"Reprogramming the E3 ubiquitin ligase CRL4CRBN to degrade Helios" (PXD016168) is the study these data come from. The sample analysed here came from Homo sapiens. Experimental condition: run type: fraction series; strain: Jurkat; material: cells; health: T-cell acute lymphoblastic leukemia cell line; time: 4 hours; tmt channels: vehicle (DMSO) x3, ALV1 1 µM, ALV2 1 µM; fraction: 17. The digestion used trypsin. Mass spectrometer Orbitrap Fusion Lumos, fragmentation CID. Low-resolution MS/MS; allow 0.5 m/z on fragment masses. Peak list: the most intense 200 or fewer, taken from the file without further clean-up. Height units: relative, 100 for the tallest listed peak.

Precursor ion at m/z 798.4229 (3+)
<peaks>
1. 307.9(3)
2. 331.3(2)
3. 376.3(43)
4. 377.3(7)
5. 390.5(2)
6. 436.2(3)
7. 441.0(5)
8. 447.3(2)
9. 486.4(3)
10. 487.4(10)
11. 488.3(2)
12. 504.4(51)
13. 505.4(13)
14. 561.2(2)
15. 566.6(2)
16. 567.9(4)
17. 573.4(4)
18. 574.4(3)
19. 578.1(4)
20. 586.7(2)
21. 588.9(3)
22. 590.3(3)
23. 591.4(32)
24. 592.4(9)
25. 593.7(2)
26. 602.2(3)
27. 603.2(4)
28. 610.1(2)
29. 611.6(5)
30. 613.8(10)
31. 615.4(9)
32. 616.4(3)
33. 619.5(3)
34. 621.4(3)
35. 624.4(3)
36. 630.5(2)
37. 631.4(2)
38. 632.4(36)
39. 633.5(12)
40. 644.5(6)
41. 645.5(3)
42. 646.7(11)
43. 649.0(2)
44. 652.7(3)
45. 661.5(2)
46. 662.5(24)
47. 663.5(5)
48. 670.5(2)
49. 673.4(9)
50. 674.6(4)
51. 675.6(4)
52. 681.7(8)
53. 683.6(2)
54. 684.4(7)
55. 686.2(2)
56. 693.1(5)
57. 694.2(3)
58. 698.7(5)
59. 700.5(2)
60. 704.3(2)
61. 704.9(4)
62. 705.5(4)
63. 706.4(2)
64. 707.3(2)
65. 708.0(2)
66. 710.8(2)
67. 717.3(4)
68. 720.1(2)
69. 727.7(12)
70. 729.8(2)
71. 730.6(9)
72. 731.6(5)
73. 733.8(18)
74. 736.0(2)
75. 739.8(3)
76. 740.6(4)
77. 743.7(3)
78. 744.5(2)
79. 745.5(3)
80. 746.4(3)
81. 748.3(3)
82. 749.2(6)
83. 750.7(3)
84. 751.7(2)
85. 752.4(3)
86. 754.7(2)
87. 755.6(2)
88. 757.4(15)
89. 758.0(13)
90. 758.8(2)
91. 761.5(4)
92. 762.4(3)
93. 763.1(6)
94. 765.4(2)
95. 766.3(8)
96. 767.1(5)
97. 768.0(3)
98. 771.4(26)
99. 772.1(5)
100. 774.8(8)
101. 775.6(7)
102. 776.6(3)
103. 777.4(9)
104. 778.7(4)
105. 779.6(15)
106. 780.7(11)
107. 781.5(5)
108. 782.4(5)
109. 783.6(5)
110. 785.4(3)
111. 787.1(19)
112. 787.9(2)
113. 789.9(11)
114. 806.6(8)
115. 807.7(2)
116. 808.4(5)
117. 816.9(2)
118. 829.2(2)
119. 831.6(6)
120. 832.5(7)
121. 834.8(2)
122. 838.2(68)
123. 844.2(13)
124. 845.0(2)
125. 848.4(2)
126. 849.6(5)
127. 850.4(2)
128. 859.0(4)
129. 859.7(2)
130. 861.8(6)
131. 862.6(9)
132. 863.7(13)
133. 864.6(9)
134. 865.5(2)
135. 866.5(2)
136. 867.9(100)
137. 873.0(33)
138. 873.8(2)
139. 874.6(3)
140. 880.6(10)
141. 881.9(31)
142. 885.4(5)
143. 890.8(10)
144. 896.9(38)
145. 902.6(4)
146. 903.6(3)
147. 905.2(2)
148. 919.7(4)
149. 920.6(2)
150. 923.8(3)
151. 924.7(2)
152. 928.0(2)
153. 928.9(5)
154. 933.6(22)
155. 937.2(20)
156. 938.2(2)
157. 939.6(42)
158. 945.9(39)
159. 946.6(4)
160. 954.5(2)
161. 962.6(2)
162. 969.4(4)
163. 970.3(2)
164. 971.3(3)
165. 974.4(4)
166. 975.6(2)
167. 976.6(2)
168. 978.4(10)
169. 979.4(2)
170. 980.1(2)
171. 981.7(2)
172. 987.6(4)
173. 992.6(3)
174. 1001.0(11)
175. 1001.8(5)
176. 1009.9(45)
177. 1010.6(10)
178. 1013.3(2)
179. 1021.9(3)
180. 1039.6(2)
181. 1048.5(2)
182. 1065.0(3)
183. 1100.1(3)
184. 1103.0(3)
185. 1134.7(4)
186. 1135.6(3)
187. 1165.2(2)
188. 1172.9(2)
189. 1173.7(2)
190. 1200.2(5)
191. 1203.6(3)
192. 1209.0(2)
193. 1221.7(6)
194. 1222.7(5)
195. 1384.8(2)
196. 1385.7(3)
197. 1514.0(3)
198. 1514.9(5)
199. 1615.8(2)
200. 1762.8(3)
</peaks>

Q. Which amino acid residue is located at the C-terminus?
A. Residue: lysine (K).

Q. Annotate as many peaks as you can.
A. {"376.3": "y1 +K[TMT6plex]", "504.4": "y2 +Q", "779.6": "y4 +FQ", "880.6": "y5 +T", "436.2": "b4", "745.5": "b7 +PVI", "987.6": "b9 +QN", "1134.7": "b10 +F", "1221.7": "b11 +S", "1384.8": "b12 +Y", "757.4": "b13^2+ +E", "945.9": "b16^2+ +TFQ", "1009.9": "b17^2+ +Q", "487.4": "y2-NH3", "862.6": "y5-H2O", "615.4": "b6-NH3 or y3-NH3", "632.4": "y3 or b6", "881.9": "y12^2+ or b15^2+", "377.3": "y1 M+1", "488.3": "y2-NH3 M+1", "505.4": "y2 M+1", "1222.7": "b11 M+1"}

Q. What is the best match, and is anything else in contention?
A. NLAHPVIQNFSYETFQQK[TMT6plex], 99%